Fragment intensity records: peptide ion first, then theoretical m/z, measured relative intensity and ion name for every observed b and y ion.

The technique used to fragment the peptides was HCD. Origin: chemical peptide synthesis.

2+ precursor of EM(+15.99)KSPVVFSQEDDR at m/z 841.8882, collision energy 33
{175.119, 17} y1, {277.085, 11} b2, {290.146, 26} y2, {405.180, 10} b3, {492.212, 16} b4, {534.215, 4} y4, {596.286, 4} y10 2+, {639.805, 2} b11 2+
{662.274, 4} y5, {703.849, 9} y12 2+, {749.306, 18} y6, {777.367, 2} y13 2+, {787.402, 1} b7, {896.374, 34} y7, {995.443, 28} y8, {1094.511, 7} y9
{1191.564, 100} y10, {1278.604, 37} b11, {1406.691, 8} y12

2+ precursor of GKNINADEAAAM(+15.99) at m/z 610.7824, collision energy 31
{166.053, 100} y1, {186.124, 3} b2, {237.090, 87} y2, {308.127, 19} y3, {357.182, 1} b7 2+, {379.165, 8} y4, {413.251, 3} b4, {421.704, 3} b8 2+
{457.222, 13} b9 2+, {492.741, 7} b10 2+, {508.207, 2} y5, {527.294, 3} b5, {528.259, 2} b11 2+, {598.331, 7} b6, {623.234, 2} y6, {713.358, 7} b7
{842.400, 8} b8, {913.437, 15} b9, {984.474, 27} b10, {1055.512, 21} b11

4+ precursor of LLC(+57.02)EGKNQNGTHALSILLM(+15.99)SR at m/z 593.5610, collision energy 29
{175.119, 4} y1, {227.175, 26} b2, {261.639, 5} y4 2+, {262.151, 5} y2, {318.181, 6} y5 2+, {374.723, 1} y6 2+, {387.206, 7} b3, {409.186, 19} y3
{451.551, 3} b12 3+, {475.230, 2} b13 3+, {512.924, 1} b14 3+, {516.249, 2} b4, {522.270, 38} y4, {541.935, 4} b15 3+, {578.829, 4} y10 2+, {619.332, 9} y17 3+
{635.354, 28} y5, {657.864, 3} y12 2+, {662.346, 12} y18 3+, {676.822, 4} b12 2+, {701.365, 3} b6, {712.341, 10} b13 2+, {714.885, 4} y13 2+, {715.690, 100} y19 3+
{748.439, 8} y6, {753.384, 23} y20 3+, {768.883, 8} b14 2+, {778.914, 1} y14 2+, {812.399, 17} b15 2+, {815.408, 3} b7, {835.471, 21} y7, {835.936, 5} y15 2+
{868.941, 6} b16 2+, {925.483, 4} b17 2+, {928.494, 8} y17 2+, {948.555, 8} y8, {1019.592, 5} y9, {1156.651, 1} y10

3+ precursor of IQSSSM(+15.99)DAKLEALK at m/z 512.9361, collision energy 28
{147.113, 6} y1, {242.150, 17} b2, {260.197, 2} y2, {331.234, 3} y3, {386.750, 4} y7 2+, {460.277, 1} y4, {517.781, 3} y9 2+, {561.297, 9} y10 2+
{573.361, 2} y5, {604.813, 10} y11 2+, {648.329, 100} y12 2+, {701.456, 2} y6, {712.359, 22} y13 2+, {772.493, 2} y7, {887.520, 3} y8

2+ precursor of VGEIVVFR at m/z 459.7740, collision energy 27
{157.097, 38} b2, {175.119, 8} y1, {260.666, 4} y4 2+, {286.140, 59} b3, {317.208, 2} y5 2+, {322.187, 21} y2, {399.224, 16} b4, {421.256, 48} y3
{498.292, 4} b5, {520.324, 100} y4, {633.408, 59} y5, {744.429, 2} b7, {762.451, 30} y6, {819.472, 91} y7

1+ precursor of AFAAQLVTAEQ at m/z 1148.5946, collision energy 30
{147.076, 19} y1, {219.113, 29} b2, {276.119, 12} y2, {290.150, 70} b3, {361.187, 55} b4, {448.204, 12} y4, {489.246, 60} b5, {547.272, 10} y5
{602.330, 100} b6, {701.398, 39} b7, {802.446, 19} b8, {873.483, 10} b9

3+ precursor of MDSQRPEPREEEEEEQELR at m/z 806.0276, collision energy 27
{288.203, 25} y2, {786.860, 100} y12 2+, {844.362, 42} b7, {899.908, 17} y14 2+, {1064.940, 33} b17 2+

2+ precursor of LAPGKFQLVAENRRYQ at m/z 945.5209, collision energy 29
{147.076, 5} y1, {185.128, 2} b2, {466.241, 10} y3, {614.366, 5} b6, {622.342, 2} y4, {712.376, 5} y11 2+, {712.904, 2} b13 2+, {736.385, 27} y5
{742.425, 5} b7, {776.423, 5} y12 2+, {790.955, 18} b14 2+, {804.934, 2} y13 2+, {853.460, 100} y14 2+, {855.509, 5} b8, {872.486, 22} b15 2+, {888.979, 10} y15 2+
{954.577, 5} b9, {1035.533, 8} y8, {1154.657, 5} b11, {1276.676, 5} y10, {1423.744, 5} y11, {1424.801, 5} b13

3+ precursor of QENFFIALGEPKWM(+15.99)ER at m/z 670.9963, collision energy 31
{175.119, 21} y1, {258.108, 17} b2, {372.151, 3} b3, {383.189, 2} y5 2+, {431.716, 73} y6 2+, {451.197, 2} y3, {524.748, 22} y8 2+, {581.290, 36} y9 2+
{616.808, 100} y10 2+, {637.276, 19} y4, {673.350, 87} y11 2+, {746.884, 83} y12 2+, {765.371, 3} y5, {820.419, 19} y13 2+, {862.424, 71} y6, {877.440, 25} y14 2+
{941.961, 8} y15 2+, {991.467, 6} y7, {1048.488, 43} y8, {1161.572, 11} y9, {1232.609, 16} y10

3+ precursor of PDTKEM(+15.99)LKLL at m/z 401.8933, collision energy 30
{132.102, 100} y1, {213.087, 64} b2, {221.618, 5} b4 2+, {245.186, 61} y2, {286.140, 14} b5 2+, {314.135, 16} b3, {359.657, 5} b6 2+, {373.281, 27} y3
{416.199, 7} b7 2+, {445.773, 19} y7 2+, {480.247, 49} b8 2+, {486.365, 13} y4, {496.296, 59} y8 2+, {536.789, 22} b9 2+, {553.810, 62} y9 2+, {571.272, 6} b5
{633.400, 8} y5, {718.308, 9} b6, {762.443, 16} y6, {831.392, 19} b7, {890.538, 7} y7, {959.487, 3} b8